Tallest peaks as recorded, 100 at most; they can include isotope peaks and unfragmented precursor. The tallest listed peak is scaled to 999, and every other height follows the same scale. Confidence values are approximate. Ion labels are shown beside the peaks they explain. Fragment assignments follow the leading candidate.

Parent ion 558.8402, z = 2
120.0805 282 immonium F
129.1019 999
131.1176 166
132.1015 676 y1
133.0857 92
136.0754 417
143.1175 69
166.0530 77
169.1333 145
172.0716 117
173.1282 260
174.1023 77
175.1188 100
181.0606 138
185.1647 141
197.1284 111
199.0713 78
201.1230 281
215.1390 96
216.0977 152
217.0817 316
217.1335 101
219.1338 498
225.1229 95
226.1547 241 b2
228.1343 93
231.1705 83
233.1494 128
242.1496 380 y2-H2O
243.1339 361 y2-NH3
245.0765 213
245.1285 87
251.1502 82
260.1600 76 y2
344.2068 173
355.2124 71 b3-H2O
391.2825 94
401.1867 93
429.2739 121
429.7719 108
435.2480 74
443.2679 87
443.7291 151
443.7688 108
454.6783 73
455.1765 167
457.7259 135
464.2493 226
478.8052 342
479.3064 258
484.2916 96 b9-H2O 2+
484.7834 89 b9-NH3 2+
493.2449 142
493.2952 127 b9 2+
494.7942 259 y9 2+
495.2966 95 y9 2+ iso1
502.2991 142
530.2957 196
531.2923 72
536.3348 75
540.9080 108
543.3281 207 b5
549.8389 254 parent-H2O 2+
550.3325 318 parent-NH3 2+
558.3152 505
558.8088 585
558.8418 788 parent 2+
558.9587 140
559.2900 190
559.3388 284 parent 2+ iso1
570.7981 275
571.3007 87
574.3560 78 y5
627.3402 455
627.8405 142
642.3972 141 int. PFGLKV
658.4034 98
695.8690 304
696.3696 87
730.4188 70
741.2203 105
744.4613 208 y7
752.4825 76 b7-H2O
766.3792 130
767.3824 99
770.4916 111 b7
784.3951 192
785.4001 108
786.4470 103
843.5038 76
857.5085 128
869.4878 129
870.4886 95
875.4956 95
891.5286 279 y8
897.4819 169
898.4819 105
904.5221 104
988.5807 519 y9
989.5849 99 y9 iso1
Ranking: {"KPFGLKVSQL": 0.98}
Calculated mass: 1115.6703 Da; Error: -4.0 ppm; Cleavages seen: 7 of 9; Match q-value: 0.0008; Protein: Fatty acid synthase (FASN, P49327); Location: 528-537; Precursor neutral mass: 1115.666 Da; Stretches of unproven order: G4-L5, K6-V7

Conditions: The specimen is from Homo sapiens. The sample: strain: LP-1; material: cell line MHC class I immunopeptides; extract: sequential acetonitrile elution (mix). The peptides under study were measured in the absence of a protease digestion step. How were the spectra acquired? On Q Exactive, using HCD.